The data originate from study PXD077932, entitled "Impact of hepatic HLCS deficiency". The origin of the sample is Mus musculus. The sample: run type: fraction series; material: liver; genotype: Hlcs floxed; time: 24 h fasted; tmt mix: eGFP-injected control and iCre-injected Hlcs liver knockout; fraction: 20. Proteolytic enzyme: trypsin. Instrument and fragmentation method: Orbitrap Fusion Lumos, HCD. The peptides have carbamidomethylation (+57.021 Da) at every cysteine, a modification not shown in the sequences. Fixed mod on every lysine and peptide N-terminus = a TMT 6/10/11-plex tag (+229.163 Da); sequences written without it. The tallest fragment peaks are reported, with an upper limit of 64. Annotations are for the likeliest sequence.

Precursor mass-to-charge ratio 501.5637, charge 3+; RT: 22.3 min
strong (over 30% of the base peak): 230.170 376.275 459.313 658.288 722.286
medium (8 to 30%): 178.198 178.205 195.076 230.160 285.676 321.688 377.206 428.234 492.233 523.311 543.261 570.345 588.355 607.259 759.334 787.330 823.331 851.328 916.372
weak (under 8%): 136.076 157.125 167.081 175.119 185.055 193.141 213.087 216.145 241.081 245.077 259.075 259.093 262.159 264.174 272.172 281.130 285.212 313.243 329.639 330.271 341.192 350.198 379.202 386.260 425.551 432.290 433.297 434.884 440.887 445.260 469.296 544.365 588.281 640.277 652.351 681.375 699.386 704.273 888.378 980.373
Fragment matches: 230.160 [y(2)-CH4SO++]; 230.170 [tag ion]; 262.159 [y(2)++]; 376.275 [y(1)+]; 377.206 [b(1)+]; 428.234 [b(2)-CH4SO+]; 459.313 [y(2)-CH4SO+]; 492.233 [b(2)+]; 523.311 [y(2)+]; 543.261 [b(3)-CH4SO+]; 588.355 [y(3)-CH4SO+]; 607.259 [b(3)+]; 652.351 [y(3)+]; 658.288 [b(4)-CH4SO+]; 704.273 [b(4)-H2O+]; 722.286 [b(4)+]; 787.330 [b(5)-CH4SO+]; 823.331 [a(5)+]; 851.328 [b(5)+]; 916.372 [b(6)-CH4SO+]; 980.373 [b(6)+]
Possible sequences: {"M(ox)DDDEEM(ox)K": "99%"}
Modifications: oxidation on M1 and oxidation on M7
Molecular formula: C54[13C]8H101N11[15N]2O25S2
Monoisotopic mass: 1501.6682 Da
Error: +0.7 ppm
Backbone bonds with an ion: 7 of 7
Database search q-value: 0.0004
Observed mass: 1501.669 Da
Residues the ladder does not order: none